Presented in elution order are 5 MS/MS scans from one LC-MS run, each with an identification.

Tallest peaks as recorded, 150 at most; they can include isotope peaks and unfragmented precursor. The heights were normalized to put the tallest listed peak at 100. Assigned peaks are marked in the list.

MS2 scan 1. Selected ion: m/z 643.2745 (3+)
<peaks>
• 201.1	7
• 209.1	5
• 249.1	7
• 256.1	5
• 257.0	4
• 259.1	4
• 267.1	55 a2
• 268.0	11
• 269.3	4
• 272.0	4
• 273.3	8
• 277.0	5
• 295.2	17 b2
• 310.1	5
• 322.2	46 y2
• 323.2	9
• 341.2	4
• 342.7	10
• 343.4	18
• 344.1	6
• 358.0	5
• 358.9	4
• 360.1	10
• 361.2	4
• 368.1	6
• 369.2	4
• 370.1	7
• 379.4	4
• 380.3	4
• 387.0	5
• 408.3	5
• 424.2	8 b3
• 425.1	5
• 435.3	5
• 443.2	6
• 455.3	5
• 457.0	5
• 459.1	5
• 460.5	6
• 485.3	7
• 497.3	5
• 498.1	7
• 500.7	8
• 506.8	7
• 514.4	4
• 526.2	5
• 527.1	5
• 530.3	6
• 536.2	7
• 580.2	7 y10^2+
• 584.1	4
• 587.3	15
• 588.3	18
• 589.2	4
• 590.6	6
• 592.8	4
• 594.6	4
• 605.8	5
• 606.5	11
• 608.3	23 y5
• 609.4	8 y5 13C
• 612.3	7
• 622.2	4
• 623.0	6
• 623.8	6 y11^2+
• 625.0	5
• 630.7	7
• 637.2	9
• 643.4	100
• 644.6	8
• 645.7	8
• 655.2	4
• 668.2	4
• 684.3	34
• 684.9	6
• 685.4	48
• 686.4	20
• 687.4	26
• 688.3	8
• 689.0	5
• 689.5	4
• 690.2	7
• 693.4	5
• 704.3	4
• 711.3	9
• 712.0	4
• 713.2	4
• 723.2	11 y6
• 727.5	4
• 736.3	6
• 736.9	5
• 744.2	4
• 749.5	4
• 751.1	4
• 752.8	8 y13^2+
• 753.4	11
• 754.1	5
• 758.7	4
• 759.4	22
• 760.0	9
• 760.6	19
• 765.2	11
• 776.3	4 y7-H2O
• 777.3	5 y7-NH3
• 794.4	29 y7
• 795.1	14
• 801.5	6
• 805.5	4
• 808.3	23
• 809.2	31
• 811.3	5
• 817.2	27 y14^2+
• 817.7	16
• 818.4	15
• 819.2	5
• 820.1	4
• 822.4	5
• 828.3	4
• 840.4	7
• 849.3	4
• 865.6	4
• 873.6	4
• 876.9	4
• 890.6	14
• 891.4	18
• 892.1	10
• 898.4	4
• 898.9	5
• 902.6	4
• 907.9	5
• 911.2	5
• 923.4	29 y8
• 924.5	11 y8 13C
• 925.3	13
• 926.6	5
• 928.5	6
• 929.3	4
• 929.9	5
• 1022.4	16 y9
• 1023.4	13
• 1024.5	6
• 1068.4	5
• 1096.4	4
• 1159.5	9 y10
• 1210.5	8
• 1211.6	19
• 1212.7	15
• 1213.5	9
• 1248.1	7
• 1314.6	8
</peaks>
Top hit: FFEEESHVEAN[Deamidated]GNDFR
Posterior probability: 98%
Explained intensity: 22%; Residues whose order the peaks leave open: G12-D14, F15-R16

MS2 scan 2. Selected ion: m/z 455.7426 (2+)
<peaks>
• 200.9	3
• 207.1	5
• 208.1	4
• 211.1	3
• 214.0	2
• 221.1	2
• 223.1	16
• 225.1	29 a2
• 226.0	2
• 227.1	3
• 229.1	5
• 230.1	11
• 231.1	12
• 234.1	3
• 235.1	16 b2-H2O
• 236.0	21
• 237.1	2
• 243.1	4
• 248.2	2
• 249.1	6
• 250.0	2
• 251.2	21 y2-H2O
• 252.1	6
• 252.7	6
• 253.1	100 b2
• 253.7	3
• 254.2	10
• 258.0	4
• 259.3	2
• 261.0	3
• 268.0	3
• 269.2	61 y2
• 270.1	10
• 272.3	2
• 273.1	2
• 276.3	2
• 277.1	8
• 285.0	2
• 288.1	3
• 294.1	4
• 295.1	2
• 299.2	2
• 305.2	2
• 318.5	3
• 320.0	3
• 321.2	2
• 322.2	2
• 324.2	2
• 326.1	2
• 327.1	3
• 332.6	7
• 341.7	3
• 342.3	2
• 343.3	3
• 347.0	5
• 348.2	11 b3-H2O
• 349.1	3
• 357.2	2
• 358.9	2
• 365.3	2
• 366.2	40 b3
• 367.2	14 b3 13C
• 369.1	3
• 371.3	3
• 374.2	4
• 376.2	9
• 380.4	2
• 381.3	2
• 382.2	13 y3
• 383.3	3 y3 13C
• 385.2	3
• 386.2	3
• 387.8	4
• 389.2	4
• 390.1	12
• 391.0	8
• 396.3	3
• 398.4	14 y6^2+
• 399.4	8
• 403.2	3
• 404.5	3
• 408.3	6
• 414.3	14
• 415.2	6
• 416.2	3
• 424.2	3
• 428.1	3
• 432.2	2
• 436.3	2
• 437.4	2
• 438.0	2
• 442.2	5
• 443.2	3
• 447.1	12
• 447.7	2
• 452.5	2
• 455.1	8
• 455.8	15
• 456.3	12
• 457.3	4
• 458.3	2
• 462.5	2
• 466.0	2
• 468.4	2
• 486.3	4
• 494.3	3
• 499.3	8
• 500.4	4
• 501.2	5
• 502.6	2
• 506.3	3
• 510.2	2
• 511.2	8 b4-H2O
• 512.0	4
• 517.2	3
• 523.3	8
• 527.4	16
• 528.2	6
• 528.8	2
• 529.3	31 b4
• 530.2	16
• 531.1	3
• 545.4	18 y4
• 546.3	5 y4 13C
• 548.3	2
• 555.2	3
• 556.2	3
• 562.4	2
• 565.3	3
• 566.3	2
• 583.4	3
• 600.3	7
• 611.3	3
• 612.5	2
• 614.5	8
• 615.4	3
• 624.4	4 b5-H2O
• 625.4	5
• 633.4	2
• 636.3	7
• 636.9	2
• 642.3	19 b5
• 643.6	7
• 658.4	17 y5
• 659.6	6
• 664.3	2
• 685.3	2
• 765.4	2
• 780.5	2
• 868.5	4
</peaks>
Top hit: DHIYLHL
Posterior probability: 99%
Explained intensity: 42%; Source protein: Succinate dehydrogenase [ubiquinone] flavoprotein subunit 1, mitochondrial (SDH1-1, O82663); Organism: Arabidopsis thaliana; Residues whose order the peaks leave open: H6-L7

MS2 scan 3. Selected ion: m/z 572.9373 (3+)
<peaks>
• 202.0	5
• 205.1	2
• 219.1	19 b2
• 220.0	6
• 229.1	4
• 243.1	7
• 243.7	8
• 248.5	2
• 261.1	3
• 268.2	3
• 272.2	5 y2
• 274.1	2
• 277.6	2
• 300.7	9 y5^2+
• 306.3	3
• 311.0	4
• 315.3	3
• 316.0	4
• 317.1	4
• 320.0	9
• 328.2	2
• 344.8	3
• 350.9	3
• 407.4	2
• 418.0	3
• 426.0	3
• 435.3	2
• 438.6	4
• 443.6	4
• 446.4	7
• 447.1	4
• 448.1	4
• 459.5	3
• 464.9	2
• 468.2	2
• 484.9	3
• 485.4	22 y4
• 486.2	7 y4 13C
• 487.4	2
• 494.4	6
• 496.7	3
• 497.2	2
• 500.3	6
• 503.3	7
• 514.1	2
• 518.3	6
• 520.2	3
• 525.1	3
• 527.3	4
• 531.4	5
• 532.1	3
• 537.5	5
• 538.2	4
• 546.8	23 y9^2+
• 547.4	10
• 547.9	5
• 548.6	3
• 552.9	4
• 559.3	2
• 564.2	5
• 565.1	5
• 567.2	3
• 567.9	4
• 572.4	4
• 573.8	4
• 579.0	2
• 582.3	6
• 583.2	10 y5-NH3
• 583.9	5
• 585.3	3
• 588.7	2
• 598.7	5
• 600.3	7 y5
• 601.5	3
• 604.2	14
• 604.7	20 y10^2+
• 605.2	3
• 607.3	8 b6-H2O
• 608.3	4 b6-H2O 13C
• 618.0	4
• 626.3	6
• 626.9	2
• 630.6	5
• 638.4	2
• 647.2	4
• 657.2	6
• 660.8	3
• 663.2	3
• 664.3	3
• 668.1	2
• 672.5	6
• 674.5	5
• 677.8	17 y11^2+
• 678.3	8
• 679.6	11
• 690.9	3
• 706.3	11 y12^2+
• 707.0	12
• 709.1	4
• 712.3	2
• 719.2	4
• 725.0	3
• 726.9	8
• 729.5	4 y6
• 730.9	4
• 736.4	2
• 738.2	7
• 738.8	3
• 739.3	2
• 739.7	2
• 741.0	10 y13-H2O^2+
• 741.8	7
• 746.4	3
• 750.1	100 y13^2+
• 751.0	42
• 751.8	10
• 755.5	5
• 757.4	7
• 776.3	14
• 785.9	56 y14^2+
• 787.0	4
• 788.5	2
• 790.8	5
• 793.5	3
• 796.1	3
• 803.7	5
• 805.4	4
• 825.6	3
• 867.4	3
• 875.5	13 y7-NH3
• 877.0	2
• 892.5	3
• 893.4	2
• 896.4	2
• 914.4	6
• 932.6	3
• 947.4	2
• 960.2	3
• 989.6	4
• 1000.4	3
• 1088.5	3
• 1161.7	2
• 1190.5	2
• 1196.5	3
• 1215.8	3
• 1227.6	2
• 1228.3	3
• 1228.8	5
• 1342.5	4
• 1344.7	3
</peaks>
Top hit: FASGFDSLYEN[Deamidated]GRPR
Posterior probability: 98%
Explained intensity: 37%; Residues whose order the peaks leave open: S7-Y9, G12-R13, P14-R15

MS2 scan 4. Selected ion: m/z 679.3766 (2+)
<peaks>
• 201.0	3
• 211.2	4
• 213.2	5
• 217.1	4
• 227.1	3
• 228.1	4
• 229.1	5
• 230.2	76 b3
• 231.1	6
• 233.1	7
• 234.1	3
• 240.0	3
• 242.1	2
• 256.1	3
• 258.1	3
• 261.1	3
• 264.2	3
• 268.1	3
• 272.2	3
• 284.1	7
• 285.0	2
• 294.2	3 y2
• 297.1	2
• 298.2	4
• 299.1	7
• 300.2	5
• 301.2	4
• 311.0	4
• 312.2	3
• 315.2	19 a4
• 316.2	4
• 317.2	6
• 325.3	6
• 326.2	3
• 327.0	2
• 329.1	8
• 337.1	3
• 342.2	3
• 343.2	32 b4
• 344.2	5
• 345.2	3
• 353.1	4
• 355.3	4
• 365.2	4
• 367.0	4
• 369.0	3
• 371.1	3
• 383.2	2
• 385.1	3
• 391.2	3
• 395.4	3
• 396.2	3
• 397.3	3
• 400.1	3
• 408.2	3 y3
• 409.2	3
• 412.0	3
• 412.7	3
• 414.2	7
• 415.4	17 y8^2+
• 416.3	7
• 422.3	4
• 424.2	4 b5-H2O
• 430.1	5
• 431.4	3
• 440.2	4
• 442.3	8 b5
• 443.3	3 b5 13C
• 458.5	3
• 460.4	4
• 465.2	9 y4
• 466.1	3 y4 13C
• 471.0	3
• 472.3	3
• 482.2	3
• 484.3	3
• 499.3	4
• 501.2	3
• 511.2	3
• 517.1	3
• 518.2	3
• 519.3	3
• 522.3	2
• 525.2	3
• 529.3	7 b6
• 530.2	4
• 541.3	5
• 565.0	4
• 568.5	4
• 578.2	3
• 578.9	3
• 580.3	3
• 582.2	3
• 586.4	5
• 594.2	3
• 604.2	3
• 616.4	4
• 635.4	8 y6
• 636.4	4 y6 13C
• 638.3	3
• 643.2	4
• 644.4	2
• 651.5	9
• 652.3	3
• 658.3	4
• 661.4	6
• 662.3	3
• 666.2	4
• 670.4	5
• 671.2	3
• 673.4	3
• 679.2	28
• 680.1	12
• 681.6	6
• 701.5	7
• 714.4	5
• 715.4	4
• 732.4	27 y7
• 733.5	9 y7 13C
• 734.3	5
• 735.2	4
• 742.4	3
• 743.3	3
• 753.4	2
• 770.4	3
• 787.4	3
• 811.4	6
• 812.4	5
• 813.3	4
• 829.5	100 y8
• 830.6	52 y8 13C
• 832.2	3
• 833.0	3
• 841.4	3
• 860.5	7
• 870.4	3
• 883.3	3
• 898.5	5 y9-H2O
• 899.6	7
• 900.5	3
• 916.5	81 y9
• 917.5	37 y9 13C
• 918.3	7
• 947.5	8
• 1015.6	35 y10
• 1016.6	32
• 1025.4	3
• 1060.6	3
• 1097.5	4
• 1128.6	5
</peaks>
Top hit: SAAIVSPPGLGNFK
Posterior probability: 99%
Explained intensity: 49%; Residues whose order the peaks leave open: S1-A3, G9-L10, F13-K14

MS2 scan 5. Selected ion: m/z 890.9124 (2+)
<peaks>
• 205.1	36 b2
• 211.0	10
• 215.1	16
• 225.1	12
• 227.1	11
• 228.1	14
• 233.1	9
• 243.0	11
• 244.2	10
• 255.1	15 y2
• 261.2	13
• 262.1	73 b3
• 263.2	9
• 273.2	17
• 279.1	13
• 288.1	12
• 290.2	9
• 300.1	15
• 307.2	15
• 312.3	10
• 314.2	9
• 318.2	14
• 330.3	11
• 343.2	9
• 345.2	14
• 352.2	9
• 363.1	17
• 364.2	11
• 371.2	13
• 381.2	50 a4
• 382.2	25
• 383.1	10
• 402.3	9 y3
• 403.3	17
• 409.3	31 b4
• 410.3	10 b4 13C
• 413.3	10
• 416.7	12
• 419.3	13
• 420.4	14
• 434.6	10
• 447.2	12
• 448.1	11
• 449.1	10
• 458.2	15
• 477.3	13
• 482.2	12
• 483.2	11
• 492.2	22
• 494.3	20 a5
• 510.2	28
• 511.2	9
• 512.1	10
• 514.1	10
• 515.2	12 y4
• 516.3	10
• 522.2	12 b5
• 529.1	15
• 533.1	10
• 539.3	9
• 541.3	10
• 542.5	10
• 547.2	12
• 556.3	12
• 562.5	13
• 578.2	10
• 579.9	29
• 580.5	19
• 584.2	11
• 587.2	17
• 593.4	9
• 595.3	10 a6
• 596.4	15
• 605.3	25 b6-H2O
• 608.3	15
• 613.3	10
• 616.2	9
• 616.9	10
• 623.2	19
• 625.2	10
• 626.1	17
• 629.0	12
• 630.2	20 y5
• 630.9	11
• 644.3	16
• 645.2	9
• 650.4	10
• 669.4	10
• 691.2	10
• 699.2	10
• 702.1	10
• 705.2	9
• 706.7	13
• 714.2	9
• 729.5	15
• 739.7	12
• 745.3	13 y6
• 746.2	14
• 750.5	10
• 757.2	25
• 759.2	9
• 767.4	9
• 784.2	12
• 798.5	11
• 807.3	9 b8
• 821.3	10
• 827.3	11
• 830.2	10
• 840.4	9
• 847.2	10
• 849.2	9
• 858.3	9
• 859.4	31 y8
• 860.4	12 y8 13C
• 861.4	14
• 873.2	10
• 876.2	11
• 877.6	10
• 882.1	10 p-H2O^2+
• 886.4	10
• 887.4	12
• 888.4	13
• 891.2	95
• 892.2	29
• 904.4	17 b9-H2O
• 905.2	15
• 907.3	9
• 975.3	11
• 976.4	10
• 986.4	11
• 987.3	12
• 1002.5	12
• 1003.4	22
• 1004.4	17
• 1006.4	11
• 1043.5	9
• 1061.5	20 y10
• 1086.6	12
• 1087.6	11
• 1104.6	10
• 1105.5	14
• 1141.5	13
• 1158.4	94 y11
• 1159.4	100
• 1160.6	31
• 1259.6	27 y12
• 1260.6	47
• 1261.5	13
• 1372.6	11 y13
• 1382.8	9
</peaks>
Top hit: GFGFITPSDGGDDLFVH
Posterior probability: 99%
Explained intensity: 24%; Residues whose order the peaks leave open: G1-F2, V16-H17

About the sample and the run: Material from Arabidopsis thaliana was analysed. Recorded for this sample: genotype: DCS5 overexpression (YFP tag); treatment: immunoprecipitation bait DCS5 (YFP tag). Digest: trypsin. Peptides were fragmented with HCD and the spectra were recorded on Orbitrap Fusion. Expect fragment mass errors of up to 0.5 m/z.